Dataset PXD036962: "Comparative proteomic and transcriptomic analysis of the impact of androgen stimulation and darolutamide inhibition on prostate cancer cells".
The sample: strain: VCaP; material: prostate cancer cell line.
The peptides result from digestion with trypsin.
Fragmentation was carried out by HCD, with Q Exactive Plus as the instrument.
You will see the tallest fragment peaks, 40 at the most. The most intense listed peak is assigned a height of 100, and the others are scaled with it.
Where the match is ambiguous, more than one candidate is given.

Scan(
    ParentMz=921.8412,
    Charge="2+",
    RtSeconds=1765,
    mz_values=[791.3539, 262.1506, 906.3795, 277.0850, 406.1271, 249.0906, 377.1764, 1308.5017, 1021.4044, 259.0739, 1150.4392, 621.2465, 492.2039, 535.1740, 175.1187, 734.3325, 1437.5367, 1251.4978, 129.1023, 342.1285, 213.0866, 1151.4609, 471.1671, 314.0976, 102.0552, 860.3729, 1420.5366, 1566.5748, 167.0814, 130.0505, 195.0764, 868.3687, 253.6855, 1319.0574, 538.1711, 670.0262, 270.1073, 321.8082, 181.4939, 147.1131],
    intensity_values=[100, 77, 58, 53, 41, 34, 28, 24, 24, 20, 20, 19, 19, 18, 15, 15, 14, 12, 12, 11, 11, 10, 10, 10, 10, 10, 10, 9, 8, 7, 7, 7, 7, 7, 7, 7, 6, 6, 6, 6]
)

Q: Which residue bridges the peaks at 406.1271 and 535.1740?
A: The gap amounts to 129.0469; the matching residue is glutamate (E) at residue mass 129.0426.

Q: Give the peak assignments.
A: 175.1187 y1 +R; 262.1506 y2 +S; 377.1764 y3 +D; 492.2039 y4 +D; 621.2465 y5 +E; 734.3325 y6 +L; 791.3539 y7 +G; 906.3795 y8 +N[+0.9840]; 1021.4044 y9 +D; 1150.4392 y10 +E; 1251.4978 y11 +T; 1308.5017 y12 +G; 277.0850 b2 +M[+15.9949]E; 406.1271 b3 +E; 535.1740 b4 +E; 1420.5366 y13-17; 213.0866 b2-64; 259.0739 b2-18; 342.1285 b3-64; 249.0906 a2; 102.0552 Imm-E

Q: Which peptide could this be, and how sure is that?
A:
- M[+15.9949]EEEGTEDN[+0.9840]GLEDDSR (very strong)

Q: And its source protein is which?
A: Scaffold attachment factor B2 (SAFB2, Q14151), residues 95 to 110.